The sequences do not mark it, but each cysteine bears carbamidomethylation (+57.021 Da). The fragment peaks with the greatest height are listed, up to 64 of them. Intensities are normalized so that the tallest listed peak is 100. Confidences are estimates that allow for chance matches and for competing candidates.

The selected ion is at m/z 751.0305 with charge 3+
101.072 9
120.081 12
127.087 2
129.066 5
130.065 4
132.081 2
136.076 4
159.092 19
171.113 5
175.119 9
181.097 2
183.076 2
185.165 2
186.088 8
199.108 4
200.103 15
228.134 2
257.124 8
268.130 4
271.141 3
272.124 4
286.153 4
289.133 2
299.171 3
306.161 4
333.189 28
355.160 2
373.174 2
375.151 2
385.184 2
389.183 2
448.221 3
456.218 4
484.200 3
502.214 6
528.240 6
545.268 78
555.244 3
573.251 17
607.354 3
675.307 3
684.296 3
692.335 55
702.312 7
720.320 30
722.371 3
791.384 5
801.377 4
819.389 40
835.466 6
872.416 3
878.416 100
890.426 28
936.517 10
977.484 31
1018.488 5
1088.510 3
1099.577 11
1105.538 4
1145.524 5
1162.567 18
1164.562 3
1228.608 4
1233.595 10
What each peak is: 175.12 (y1 +R), 333.19 (y3 +SA), 545.27 (y5 +PD), 692.34 (y6 +F), 878.42 (y7 +W), 977.48 (y8 +V), 1105.54 (y9 +Q), 1162.57 (y10 +G), 1233.60 (y11 +A), 199.11 (b2 +PT), 373.17 (b4 +SS), 502.21 (b5 +E), 573.25 (b6 +A), 720.32 (b7 +F), 819.39 (b8 +V), 890.43 (b9 +A), 1018.49 (b10 +Q), 528.24 (y5-NH3), 675.31 (y6-NH3), 1088.51 (y9-NH3), 181.10 (b2-H2O), 268.13 (b3-H2O), 355.16 (b4-H2O), 484.20 (b5-H2O), 555.24 (b6-H2O), 702.31 (b7-H2O), 801.38 (b8-H2O), 872.42 (b9-H2O), 171.11 (a2), 129.07 (int AG), 186.09 (int GQ), 200.10 (int AQ), 228.13 (int QV), 257.12 (int QAG), 271.14 (int AQA), 286.15 (int VW), 299.17 (int VAQ), 375.15 (int SSEA), 385.18 (int QAGQ), 101.07 (imm Q), 120.08 (imm F), 159.09 (imm W)
Peptide matches:
- PTSSEAFVAQAGQVWFPDSAR (almost certain)
Modified residues: none | Theoretical neutral mass: 2250.0705 Da | Mass error: -0.4 ppm | Cleavages seen: 16 of 20 | Neutral mass: 2250.070 Da | Residues whose order the peaks leave open: P1-T2, P17-D18, S19-A20

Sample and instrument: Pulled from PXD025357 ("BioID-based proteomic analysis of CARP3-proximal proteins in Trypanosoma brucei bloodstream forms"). Sample species: Trypanosoma brucei. Sample conditions: material: cells; time: bloodstream form. Proteolysis: trypsin. Analysis was carried out on Q Exactive. The software merged each recognised isotope cluster into one peak at charge 1.